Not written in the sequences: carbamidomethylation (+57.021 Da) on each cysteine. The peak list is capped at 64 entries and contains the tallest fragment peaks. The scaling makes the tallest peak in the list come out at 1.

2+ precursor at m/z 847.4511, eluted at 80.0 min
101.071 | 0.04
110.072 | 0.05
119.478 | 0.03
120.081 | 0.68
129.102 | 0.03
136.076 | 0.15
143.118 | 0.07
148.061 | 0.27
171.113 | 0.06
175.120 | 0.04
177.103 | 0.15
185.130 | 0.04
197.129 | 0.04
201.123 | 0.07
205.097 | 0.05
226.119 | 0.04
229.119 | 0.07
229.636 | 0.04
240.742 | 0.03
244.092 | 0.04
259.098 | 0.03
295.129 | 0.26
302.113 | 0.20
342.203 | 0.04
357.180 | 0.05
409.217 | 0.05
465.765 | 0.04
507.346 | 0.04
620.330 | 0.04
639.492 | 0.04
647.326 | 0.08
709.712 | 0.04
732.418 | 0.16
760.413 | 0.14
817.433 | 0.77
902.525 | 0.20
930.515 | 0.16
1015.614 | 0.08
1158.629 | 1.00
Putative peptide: RQGASFIGILDIAGFE, probability 65% or RQGASFLGILDIAGFE, probability 25%
Leucine and isoleucine cannot be told apart here.
Measured neutral mass: 1692.888 Da
Fragment assignments for the leading candidate: 148.061 -> y1; 295.129 -> y2; 647.326 -> b6; 760.413 -> b7; 817.433 -> b8; 409.217 -> b8 2+; 930.515 -> b9; 465.765 -> b9 2+; 1158.629 -> b11; 732.418 -> a7; 902.525 -> a9; 143.118 -> int(IG-CO); 171.113 -> int(IG); 177.103 -> int(GF-CO); 185.130 -> int(IA); 201.123 -> int(LD-CO); 205.097 -> int(GF); 229.119 -> int(LD); 342.203 -> int(ILD); 357.180 -> int(DIAG); 101.071 -> immonium Q; 120.081 -> immonium F

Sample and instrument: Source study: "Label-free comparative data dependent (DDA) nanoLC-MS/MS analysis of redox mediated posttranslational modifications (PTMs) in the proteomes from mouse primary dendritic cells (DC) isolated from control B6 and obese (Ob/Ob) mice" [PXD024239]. The biological material was derived from Mus musculus. Cleaved with trypsin. MS/MS acquired on Q Exactive HF.